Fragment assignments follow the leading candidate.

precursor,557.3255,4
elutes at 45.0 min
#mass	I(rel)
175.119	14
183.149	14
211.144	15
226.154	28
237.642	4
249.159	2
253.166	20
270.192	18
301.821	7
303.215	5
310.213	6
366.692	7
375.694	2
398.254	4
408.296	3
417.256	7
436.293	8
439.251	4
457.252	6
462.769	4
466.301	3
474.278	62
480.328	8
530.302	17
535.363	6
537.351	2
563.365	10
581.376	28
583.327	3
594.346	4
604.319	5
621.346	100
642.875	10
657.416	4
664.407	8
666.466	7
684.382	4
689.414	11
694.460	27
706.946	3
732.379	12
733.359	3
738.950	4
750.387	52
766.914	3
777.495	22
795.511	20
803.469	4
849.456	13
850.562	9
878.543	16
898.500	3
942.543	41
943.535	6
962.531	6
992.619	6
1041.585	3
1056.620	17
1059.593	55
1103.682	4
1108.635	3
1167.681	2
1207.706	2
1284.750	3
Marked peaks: 621.346 (y5), 474.278 (y4), 1059.593 (y9), 750.387 (y6), 942.543 (b8), 226.154 (internal-PK), 581.376 (b5), 694.460 (b6), 777.495 (b7-H2O), 795.511 (b7), 253.166 (b2-NH3), 270.192 (b2), 530.302 (y9²⁺), 878.543 (b8-CH4SO), 211.144 (internal-PL), 183.149 (internal-PL-CO), 175.119 (y1), 849.456 (y7), 732.379 (y6-H2O), 689.414 (b12²⁺), 563.365 (b5-H2O), 642.875 (y11²⁺), 480.328 (b4), 436.293 (internal-PKPL), 366.692 (y6-H2O²⁺), 666.466 (a6), 417.256 (y3), 535.363 (internal-PKPLV), 457.252 (y4-NH3), 962.531 (y8), 310.213 (internal-PLV), 604.319 (y5-NH3), 303.215 (y2), 398.254 (b7²⁺), 237.642 (y4²⁺), 439.251 (internal-PLVE), 803.469 (b14²⁺), 738.950 (b13²⁺), 594.346 (y10²⁺), 462.769 (b8-H2O²⁺), 1284.750 (y11), 766.914 (y13²⁺), 733.359 (y6-NH3), 1041.585 (y9-H2O), 1167.681 (b10), 375.694 (y6²⁺)
Candidates:
  LRPLTLTM(ox)PKPLVEFGNKR | high, 99%
Mods: oxidation on M8
Molecular formula: C101H172N28O26S
Precursor mass error: +0.5 ppm
Intensity explained: 89%
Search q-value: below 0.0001
Protein: Mannose-1-phosphate guanyltransferase (SMACR_07928, A0A8S8ZBS7)
Protein positions: 14-32
Neutral mass: 2225.273 Da
Order not shown by the fragments: L1-R2, P3-L4

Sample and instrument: Organism of origin: Sordaria macrospora. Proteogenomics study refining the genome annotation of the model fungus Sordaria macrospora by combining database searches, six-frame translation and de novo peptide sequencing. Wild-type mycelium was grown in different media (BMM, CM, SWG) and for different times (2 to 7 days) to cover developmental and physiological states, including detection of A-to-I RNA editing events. Experimental condition: strain: R19027 (wild type); genotype: wild type; genome: PRJNA391581; material: mycelium; time: 7 days; medium: BMM liquid medium; method: trypsin digestion, pH 8. Digestion enzyme: trypsin.